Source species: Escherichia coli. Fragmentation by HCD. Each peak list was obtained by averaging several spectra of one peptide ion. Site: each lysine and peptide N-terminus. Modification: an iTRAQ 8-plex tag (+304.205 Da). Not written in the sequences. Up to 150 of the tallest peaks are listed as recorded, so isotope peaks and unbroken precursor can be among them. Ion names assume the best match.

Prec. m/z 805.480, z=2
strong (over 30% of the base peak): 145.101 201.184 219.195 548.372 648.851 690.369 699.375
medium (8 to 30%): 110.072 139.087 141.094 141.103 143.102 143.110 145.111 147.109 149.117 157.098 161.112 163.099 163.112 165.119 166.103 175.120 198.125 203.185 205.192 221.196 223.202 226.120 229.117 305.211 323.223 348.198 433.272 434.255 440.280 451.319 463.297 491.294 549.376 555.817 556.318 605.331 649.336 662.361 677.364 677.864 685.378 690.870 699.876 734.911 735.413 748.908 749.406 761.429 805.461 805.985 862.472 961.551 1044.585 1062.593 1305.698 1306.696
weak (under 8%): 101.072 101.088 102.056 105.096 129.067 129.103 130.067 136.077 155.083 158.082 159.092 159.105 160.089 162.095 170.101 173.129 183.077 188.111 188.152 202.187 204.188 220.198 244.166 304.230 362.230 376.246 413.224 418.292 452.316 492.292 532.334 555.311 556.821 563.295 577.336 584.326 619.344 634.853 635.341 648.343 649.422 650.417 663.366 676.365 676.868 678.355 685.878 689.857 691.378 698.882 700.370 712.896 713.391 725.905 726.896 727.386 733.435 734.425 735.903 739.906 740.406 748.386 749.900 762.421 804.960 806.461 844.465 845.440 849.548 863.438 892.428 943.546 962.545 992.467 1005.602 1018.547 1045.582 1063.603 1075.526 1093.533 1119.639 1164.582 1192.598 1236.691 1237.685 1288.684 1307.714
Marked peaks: 451.319 y1, 548.372 y2, 649.422 y3, 849.548 y5, 491.294 b1, 605.331 b2, 662.361 b3, 761.429 b4, 862.472 b5, 961.551 b6, 1062.593 b7, 844.465 b5-H2O, 845.440 b5-NH3, 943.546 b6-H2O, 1044.585 b7-H2O, 463.297 a1, 577.336 a2, 733.435 a4, 159.092 imm(W), 305.211 whole tag, 452.316 y1 isotope, 492.292 b1 isotope, 549.376 y2 isotope, 650.417 y3 isotope, 663.366 b3 isotope, 762.421 b4 isotope, 962.545 b6 isotope, 1045.582 b7-H2O isotope, 1063.603 b7 isotope
Peptide matches:
  WNGVTVTPK | 0.90
Modified residues: only the fixed ones; Chemical formula: C60[13C]14H120N18[15N]2O19; Calculated monoisotopic mass: 1608.9449 Da; Share of listed intensity explained: 17%; Backbone bonds with an ion: 8 of 8; From protein: Protein YgiW (ygiW, P0ADU5)